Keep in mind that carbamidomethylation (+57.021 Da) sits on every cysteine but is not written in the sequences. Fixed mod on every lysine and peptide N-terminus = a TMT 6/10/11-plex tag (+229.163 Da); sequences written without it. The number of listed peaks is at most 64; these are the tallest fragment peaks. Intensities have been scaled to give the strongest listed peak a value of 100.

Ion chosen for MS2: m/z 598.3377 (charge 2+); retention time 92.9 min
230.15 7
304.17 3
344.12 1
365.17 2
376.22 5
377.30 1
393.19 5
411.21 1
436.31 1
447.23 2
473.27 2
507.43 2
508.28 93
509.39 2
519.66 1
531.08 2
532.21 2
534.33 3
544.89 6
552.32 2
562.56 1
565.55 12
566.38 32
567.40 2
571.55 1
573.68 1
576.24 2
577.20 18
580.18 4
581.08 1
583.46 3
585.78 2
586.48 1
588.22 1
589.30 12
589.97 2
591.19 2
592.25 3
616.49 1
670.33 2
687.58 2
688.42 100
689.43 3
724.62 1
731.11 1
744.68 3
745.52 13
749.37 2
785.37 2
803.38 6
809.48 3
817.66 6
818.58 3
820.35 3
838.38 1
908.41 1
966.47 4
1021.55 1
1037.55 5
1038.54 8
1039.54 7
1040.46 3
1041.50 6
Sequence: YDPGSAK, secure, 99%
Modified residues: only the fixed ones
Formula: C48[13C]8H88N10[15N]2O16
Precursor mass error: -3.5 ppm
Explained intensity: 60%
Bonds covered: 5 of 6
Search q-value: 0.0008
Neutral mass: 1194.661 Da
Termini: one end was not made by the enzyme
Order not shown by the fragments: P3-G4
Peak annotations: 376.22 y1, 447.23 y2, 534.33 y3, 688.42 y5, 803.38 y6, 393.19 b1, 508.28 b2, 749.37 b5, 820.35 b6, 670.33 y5-18, 365.17 a1, 577.20 a3, 589.30 precursor-18^2, 377.30 y1 13C, 509.39 b2 13C, 689.43 y5 13C

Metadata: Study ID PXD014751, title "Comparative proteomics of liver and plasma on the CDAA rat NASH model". The material is from Rattus norvegicus. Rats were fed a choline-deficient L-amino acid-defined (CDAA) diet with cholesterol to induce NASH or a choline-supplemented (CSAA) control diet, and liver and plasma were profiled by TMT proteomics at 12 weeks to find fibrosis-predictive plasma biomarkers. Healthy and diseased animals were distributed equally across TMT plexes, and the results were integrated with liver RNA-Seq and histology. Sample conditions: strain: Han Wistar (RjHan:WI); time: 12 weeks on diet; diet: CDAA and CSAA animals mixed in one TMT plex. Proteolysis: trypsin. Instrument: Orbitrap Fusion Lumos; fragmentation: CID. Low-resolution MS/MS; allow 0.5 m/z on fragment masses.